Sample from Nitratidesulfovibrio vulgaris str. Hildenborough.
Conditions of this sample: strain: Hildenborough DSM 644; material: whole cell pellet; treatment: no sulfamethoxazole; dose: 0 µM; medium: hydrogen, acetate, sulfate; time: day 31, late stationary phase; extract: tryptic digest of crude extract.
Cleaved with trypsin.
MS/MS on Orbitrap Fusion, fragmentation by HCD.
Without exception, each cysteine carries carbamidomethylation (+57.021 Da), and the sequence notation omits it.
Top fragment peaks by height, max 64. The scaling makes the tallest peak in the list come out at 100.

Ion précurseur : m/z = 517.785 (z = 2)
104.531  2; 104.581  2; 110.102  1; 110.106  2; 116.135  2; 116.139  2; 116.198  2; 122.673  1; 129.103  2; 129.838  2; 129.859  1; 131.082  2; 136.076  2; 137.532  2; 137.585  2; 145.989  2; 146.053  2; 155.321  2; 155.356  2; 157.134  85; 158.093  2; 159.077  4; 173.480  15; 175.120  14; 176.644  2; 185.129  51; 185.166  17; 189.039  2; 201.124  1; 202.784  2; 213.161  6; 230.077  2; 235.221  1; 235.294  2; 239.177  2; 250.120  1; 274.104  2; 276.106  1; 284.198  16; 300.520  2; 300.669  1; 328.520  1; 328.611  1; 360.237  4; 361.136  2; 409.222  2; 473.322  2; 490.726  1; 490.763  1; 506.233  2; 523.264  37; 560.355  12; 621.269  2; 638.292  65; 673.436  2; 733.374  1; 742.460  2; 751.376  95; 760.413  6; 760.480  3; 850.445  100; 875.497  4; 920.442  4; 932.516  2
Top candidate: AIVLDNYAR (confident, 99%)
Chemical formula: C46H75N13O14
Monoisotopic mass: 1033.5556 Da
Matched intensity: 81%
Backbone bonds with an ion: 6 of 8
Taxon: Nitratidesulfovibrio vulgaris
Order not shown by the fragments: A1-I2, Y7-A8
Assigned peaks: 175.120 y1, 409.222 y3, 523.264 y4, 638.292 y5, 751.376 y6, 850.445 y7, 185.129 b2, 284.198 b3, 158.093 y1-NH3, 506.233 y4-NH3, 621.269 y5-NH3, 157.134 a2, 185.166 internal-IV-CO, 213.161 internal-IV, 230.077 internal-DN, 136.076 imm Y